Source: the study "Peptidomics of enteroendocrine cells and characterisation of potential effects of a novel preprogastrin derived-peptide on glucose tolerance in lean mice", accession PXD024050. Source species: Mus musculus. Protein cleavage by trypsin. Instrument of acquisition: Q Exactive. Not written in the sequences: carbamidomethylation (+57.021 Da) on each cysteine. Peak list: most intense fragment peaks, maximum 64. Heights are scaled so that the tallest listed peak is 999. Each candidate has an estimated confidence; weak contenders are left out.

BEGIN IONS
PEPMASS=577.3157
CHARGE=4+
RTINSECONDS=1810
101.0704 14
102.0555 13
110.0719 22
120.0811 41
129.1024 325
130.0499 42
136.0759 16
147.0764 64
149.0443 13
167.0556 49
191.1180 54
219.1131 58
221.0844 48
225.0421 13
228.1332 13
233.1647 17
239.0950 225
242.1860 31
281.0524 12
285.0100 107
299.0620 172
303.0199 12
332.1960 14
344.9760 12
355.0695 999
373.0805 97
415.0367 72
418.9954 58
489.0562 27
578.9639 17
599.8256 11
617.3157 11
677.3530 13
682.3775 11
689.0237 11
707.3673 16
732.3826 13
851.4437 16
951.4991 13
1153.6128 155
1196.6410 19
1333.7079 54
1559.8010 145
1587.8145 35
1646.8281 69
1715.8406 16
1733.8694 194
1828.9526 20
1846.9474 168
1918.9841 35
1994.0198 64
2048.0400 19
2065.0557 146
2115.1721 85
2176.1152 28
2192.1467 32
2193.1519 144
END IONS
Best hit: IKAFLSSPEHVNRPINGNGKQ
Posterior probability: 0.99
Modified residues: none; Chemical formula: C101H164N32O30; Calculated monoisotopic mass: 2305.2291 Da; Precursor mass error: +2.0 ppm; Cleavages seen: 11 of 20; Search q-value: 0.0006; Measured neutral mass: 2305.234 Da
Assigned peaks:
mz,ion
101.0704,Q immonium
102.0555,E immonium
110.0719,H immonium
120.0811,F immonium
130.0499,y1-NH3
147.0764,y1
242.1860,b2
332.1960,y3
689.0237,y19+++
1196.6410,y11
1333.7079,y12
1559.8010,y14
1646.8281,y15
1733.8694,y16
1828.9526,y17-H2O
1846.9474,y17
1994.0198,y18
2048.0400,y19-NH3
2065.0557,y19
2176.1152,y20-NH3
2193.1519,y20